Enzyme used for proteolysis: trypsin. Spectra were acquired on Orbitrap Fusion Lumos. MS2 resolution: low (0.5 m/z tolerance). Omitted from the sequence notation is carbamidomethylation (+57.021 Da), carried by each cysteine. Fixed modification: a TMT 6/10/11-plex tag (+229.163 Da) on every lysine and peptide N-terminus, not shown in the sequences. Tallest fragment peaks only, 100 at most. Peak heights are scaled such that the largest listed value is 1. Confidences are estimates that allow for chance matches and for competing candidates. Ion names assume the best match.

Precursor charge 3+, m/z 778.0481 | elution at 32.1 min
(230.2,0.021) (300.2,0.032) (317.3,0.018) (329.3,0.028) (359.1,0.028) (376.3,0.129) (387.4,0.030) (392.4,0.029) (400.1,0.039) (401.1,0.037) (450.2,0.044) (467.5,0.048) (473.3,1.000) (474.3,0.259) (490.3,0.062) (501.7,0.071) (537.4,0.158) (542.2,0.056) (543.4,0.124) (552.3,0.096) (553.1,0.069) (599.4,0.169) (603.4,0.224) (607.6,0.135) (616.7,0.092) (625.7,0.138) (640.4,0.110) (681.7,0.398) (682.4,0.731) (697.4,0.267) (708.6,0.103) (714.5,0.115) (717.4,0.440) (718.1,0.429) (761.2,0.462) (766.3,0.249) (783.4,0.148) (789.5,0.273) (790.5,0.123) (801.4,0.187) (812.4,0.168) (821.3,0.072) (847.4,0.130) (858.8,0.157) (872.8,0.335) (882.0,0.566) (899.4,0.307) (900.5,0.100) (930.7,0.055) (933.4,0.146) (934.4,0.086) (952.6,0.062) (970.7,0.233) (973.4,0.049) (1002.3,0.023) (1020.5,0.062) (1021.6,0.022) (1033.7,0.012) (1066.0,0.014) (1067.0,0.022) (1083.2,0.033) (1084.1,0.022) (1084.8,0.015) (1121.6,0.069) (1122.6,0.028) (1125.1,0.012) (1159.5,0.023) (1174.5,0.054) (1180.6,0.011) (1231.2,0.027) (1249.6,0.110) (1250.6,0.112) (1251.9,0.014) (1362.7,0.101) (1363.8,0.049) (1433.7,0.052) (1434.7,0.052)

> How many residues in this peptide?
17 amino acid residues.

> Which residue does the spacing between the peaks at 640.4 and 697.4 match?
Gap of 57.0 observed, consistent with residue mass 57.0 for glycine (G).

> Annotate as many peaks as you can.
376.3 y1, 473.3 y2, 640.4 y3, 697.4 y4, 812.4 y5, 899.4 y6, 450.2 y6(2+), 359.1 b1, 490.3 b2, 603.4 b3, 789.5 b4, 933.4 b6, 1020.5 b7, 1121.6 b8, 1249.6 b9, 625.7 b9(2+), 1362.7 b10, 681.7 b10(2+), 1433.7 b11, 717.4 b11(2+), 761.2 b12(2+), 847.4 b14(2+), 599.4 y4-H3PO4, 300.2 y4-H3PO4(2+), 714.5 y5-H3PO4, 801.4 y6-H3PO4, 552.3 b8-H2O(2+), 708.6 b11-H2O(2+), 474.3 y2 13C, 790.5 b4 13C, 900.5 y6 13C, 934.4 b6 13C, 1021.6 b7 13C, 1122.6 b8 13C, 1363.8 b10 13C, 1434.7 b11 13C

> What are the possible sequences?
EMLWGSSTQLASDGS(+79.97)PK
Match confidence: 99%

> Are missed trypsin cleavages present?
No missed cleavages.